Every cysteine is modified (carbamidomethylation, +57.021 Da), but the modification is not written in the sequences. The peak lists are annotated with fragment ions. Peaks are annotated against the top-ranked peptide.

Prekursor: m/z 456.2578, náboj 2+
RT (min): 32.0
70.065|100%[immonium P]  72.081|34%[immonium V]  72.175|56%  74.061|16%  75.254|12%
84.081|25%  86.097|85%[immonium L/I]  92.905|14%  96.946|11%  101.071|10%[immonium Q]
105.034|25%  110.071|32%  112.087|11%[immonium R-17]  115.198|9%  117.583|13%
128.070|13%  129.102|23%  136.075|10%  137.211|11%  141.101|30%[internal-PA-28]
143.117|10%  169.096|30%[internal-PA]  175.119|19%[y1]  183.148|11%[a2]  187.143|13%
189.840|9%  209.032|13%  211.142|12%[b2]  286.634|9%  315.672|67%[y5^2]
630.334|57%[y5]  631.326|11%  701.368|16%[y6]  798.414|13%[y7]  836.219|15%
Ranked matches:
1. LPAPQMVR | secure, 98%
Calculated monoisotopic mass: 910.5059 Da
Precursor error: -5.3 ppm
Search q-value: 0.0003
From protein: histidine kinase (NITMOv2_1112, A0A0K2G9B4)
Taxon: Nitrospira moscoviensis
Observed mass: 910.501 Da
Stretches of unproven order: P4-V7

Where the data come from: Taxonomy: Nitrospira moscoviensis. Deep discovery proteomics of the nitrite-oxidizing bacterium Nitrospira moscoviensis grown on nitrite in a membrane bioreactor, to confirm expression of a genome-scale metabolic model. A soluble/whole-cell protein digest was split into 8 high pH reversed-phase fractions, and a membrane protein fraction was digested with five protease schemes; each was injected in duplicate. Experimental condition: run type: fraction series; strain: M-1; genome: NZ_CP011801.1; material: cells; medium: NOB mineral salts medium with nitrite; setting: membrane bioreactor, steady state; extract: soluble protein fraction, high pH reversed-phase fractionated; fraction: high pH fraction 5. Protease for the digest: trypsin. Mass spectrometer: Q Exactive.